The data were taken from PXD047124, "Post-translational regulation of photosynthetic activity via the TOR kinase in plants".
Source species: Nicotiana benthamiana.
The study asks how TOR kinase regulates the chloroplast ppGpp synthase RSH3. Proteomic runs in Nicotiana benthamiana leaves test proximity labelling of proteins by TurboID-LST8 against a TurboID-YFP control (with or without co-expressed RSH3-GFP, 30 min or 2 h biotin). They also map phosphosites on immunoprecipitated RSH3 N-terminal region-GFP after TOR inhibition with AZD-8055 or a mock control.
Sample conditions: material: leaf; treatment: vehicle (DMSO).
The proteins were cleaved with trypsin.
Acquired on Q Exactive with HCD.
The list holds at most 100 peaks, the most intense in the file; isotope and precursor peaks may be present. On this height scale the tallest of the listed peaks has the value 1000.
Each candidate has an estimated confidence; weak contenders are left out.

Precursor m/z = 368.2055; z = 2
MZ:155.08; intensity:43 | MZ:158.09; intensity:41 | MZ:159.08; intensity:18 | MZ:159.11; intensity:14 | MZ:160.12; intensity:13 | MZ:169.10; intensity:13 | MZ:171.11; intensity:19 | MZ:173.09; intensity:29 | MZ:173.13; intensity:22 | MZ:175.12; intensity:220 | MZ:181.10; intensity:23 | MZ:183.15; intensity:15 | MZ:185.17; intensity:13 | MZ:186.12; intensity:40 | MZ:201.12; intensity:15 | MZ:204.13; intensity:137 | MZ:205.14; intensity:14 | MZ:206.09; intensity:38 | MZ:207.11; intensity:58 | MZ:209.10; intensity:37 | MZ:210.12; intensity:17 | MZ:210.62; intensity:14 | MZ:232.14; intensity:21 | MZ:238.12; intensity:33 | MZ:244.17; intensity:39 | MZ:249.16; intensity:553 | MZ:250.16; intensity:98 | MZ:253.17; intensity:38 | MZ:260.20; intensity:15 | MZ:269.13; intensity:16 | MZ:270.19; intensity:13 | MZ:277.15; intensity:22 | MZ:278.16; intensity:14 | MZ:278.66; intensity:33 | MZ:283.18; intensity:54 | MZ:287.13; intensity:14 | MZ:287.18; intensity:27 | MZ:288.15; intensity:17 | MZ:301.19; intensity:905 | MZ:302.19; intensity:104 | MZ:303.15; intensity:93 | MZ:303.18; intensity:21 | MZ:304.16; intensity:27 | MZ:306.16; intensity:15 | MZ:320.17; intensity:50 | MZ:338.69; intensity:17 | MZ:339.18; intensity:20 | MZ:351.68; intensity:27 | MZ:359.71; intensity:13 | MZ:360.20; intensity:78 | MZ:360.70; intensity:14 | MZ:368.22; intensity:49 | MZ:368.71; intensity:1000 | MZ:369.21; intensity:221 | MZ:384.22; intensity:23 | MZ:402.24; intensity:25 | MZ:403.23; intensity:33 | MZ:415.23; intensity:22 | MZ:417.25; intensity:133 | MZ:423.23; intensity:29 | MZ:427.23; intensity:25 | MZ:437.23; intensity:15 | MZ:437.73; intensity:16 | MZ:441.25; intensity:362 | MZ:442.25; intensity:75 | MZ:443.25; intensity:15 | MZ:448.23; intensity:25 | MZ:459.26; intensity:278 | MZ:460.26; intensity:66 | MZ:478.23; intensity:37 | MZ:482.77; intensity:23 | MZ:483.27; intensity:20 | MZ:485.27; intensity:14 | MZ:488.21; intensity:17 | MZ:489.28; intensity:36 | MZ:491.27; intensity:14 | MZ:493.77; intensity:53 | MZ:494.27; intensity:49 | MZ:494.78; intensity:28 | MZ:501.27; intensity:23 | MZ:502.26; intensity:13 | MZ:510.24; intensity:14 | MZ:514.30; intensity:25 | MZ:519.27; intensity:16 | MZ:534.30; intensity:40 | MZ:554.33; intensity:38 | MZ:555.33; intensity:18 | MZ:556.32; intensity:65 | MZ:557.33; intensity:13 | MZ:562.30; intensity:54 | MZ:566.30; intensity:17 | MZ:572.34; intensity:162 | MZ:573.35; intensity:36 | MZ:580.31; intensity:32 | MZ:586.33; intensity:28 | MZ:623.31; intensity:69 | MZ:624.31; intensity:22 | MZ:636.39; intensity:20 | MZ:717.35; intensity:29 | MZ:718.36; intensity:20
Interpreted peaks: 155.08 int. PG, 159.08 int. GT, 171.11 int. IG, 186.12 y2-H2O, 204.13 y2, 205.14 y2 isotope, 249.16 a2, 250.16 a2 isotope, 277.15 b2, 283.18 y3-H2O, 301.19 y3, 302.19 y3 isotope, 369.21 int. IGTP, 384.22 y4-H2O, 402.24 y4, 441.25 y5-H2O, 442.25 y5-H2O isotope, 443.25 y5-H2O 2nd isotope, 459.26 y5, 460.26 y5 isotope, 554.33 y6-H2O, 555.33 y6-H2O isotope, 572.34 y6, 573.35 y6 isotope
Ranking:
* YIGTPGK 0.95
Mods: none
Elemental formula: C34H54N8O10
Monoisotopic mass: 734.3963 Da
Matched intensity: 50%
Cleavages seen: 5 of 6
Observed mass: 734.396 Da
Residues the ladder does not order: G6-K7